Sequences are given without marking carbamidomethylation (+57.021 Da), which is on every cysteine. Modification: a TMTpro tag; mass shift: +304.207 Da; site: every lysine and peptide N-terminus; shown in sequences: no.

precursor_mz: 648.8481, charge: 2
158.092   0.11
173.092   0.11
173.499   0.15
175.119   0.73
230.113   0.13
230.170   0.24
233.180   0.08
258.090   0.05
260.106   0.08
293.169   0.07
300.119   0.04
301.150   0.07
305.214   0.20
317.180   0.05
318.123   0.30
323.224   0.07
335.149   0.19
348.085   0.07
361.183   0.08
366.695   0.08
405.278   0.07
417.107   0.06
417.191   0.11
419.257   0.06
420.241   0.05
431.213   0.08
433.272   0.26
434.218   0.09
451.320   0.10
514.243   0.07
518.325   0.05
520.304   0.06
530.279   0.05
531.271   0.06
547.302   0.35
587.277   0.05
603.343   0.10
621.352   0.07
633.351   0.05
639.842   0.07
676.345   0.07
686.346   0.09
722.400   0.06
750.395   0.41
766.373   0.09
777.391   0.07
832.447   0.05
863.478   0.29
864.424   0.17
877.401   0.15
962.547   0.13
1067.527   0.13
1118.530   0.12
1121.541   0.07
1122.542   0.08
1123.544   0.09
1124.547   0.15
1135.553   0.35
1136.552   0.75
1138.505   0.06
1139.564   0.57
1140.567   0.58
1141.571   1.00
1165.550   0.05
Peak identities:
y1-NH3	158.092
y1	175.119
whole tag	305.214
y2-NH3	318.123
y2	335.149
a1	405.278
y3-NH3	417.191
int(STEL)	431.213
b1	433.272
y3	434.218
b2	520.304
y4-NH3	530.279
y4	547.302
b3-H2O	603.343
b3	621.352
precursor-H2O^2	639.842
y5	676.345
a4	722.400
b4	750.395
y6	777.391
b5	863.478
y7	864.424
b6	962.547
Best match: QSTELVCR
Confidence: very high
PTMs: only the fixed ones
Chemical formula: C47[13C]7H94N14[15N]2O18S
Calculated monoisotopic mass: 1295.6828 Da
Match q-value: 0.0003
Protein match: Conserved oligomeric Golgi complex subunit 6 (Cog6, Q68FP9)
Protein's organism: Rattus norvegicus
Observed mass: 1295.682 Da

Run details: Taxon: Rattus norvegicus. The digestion used trypsin. The instrument was Orbitrap Fusion, and the fragmentation method was HCD.